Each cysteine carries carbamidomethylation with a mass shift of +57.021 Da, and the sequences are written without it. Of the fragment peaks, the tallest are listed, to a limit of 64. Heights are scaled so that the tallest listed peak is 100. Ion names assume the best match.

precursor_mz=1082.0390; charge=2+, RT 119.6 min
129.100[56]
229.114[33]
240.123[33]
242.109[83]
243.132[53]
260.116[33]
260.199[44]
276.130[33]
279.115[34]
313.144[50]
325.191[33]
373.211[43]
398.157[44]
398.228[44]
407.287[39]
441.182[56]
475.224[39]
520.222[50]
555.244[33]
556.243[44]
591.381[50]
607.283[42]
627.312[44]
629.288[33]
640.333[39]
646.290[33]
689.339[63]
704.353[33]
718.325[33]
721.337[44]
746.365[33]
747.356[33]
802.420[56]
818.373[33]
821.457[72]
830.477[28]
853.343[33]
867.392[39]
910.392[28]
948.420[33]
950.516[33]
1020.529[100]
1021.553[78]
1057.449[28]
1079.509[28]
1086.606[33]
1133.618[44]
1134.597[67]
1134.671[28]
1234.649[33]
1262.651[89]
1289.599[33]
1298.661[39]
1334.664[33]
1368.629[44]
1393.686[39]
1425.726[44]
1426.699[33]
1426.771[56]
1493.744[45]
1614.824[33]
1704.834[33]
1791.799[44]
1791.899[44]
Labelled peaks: [(260.199, "y2 +IK"), (591.381, "y5 +LAF"), (1020.529, "y9"), (1133.618, "y10 +L"), (1262.651, "y11 +E"), (1425.726, "y12 +Y"), (373.211, "b4"), (704.353, "y12-H2O^2+"), (242.109, "b3-H2O")]
Call: STAISMFYELAENDLAFIK
ID confidence: fairly high
Formula: C99H151N21O31S
Calculated monoisotopic mass: 2162.0606 Da
Mass error: +1.3 ppm
Share of listed intensity explained: 19%
Bonds covered: 7 of 18
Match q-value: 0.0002
Order not shown by the fragments: S1-I4, S5-F7, A11-D14, L15-F17, I18-K19

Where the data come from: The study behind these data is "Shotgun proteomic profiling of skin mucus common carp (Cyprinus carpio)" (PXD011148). Derived from Cyprinus carpio. Sample conditions: material: skin mucus; treatment: Ichthyophthirius multifiliis exposure by cohabitation; time: 9 days post-exposure; group: exposed 9 days. The proteins underwent trypsin digestion. What were the spectra measured on? TripleTOF 5600.